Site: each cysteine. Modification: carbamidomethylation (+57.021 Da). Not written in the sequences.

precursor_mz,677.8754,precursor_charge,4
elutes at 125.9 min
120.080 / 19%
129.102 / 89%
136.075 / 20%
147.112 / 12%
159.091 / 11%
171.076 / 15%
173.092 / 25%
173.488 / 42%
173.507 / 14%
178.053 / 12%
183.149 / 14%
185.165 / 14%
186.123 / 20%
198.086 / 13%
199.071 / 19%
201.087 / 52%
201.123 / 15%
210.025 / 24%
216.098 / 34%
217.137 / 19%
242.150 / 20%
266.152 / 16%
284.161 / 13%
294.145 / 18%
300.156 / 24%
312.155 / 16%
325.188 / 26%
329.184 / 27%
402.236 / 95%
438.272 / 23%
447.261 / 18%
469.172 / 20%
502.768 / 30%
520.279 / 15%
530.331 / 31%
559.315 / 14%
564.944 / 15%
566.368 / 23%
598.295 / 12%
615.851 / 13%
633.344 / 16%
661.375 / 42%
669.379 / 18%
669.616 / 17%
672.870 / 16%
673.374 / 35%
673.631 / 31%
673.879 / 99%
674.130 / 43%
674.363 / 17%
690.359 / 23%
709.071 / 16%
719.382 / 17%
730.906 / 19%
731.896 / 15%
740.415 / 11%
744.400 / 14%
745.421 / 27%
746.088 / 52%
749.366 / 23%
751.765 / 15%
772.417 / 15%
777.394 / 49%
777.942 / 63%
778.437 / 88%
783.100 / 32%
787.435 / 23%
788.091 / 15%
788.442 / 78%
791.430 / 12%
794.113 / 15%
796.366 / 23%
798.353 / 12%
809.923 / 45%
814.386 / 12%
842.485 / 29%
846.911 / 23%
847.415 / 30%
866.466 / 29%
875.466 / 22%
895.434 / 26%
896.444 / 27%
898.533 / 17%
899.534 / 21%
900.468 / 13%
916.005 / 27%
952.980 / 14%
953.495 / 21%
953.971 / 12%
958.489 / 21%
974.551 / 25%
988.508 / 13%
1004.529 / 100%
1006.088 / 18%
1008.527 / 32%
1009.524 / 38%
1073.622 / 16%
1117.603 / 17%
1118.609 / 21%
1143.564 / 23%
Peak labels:
147.112  y1
402.236  y4
530.331  y5
661.375  y6
1004.529  y9
502.768  y9^2
1117.603  y10
559.315  y10^2
615.851  y11^2
672.870  y12^2
777.942  y14^2
898.533  y16^2
794.113  y21^3
216.098  b2
329.184  b3
814.386  b7
129.102  y1-H2O
772.417  y7-NH3
900.468  y8-NH3
198.086  b2-H2O
199.071  b2-NH3
312.155  b3-NH3
796.366  b7-H2O
895.434  b8-H2O
1008.527  b9-H2O
673.879  b12-H2O^2
674.363  b12-NH3^2
730.906  b13-H2O^2
787.435  b14-H2O^2
673.374  precursor-H2O^4
673.631  precursor-NH3^4
325.188  PIN internal
438.272  PINL internal
778.437  y14^2 iso1
896.444  b8-H2O iso1
1009.524  b9-H2O iso1
1118.609  y10 iso1
Likeliest peptide: QSIQQNDVLKPINLLSQQMKPGTK 99%
Formula: C117H202N34O37S
Theoretical neutral mass: 2707.4691 Da
Precursor mass error: +1.3 ppm
Matched intensity: 47%
Taxon: Mus musculus
Precursor neutral mass: 2707.472 Da
Order not shown by the fragments: Q1-S2, Q4-D7, L9-K10, P11-I12, S16-Q18, P21-T23

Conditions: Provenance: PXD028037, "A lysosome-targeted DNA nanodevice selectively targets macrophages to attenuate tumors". Species sampled: Mus musculus. Enzyme: trypsin. Instrument = Orbitrap Fusion Lumos; fragmentation = HCD.